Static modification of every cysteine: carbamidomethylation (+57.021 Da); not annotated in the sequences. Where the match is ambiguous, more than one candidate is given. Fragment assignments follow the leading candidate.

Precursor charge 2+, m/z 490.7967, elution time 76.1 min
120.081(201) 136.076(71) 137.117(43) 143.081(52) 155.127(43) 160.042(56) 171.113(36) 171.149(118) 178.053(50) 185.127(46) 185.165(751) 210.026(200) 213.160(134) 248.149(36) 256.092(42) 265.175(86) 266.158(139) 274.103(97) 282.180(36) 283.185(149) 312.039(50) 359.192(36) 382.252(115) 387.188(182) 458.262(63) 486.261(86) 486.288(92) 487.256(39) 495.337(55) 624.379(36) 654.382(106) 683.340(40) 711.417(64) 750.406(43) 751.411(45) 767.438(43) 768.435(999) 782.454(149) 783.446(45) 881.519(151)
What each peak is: 155.127 -> y1 +K(+8.01), 283.185 -> y2 +Q, 382.252 -> y3 +V, 495.337 -> y4 +L, 624.379 -> y5 +E, 711.417 -> y6 +S, 768.435 -> y7 +G, 881.519 -> y8 +I, 213.160 -> b2 +VI, 486.261 -> b5 +GSE, 137.117 -> y1-H2O, 265.175 -> y2-H2O, 266.158 -> y2-NH3, 751.411 -> y7-NH3, 185.165 -> a2, 458.262 -> a5, 171.113 -> internal-IG, 256.092 -> internal-GSE-H2O, 274.103 -> internal-GSE, 387.188 -> internal-IGSE
Leading candidate: VIGSELVQK(+8.01)
How sure: confident
Modifications: a heavy SILAC label on K9
Molecular formula: C37[13C]6H77N9[15N]2O14
Calculated monoisotopic mass: 979.5793 Da
Matched intensity: 69%
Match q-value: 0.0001
Taxon: Homo sapiens
Measured neutral mass: 979.579 Da

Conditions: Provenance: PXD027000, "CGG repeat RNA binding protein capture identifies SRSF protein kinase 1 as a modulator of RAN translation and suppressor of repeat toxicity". Sample: Homo sapiens. Experimental condition: strain: HEK293T; material: cells; extract: FLAG pull-down of PP7-tagged RNA. The digest was prepared with trypsin. Mass spectrometer Orbitrap Fusion, fragmentation HCD.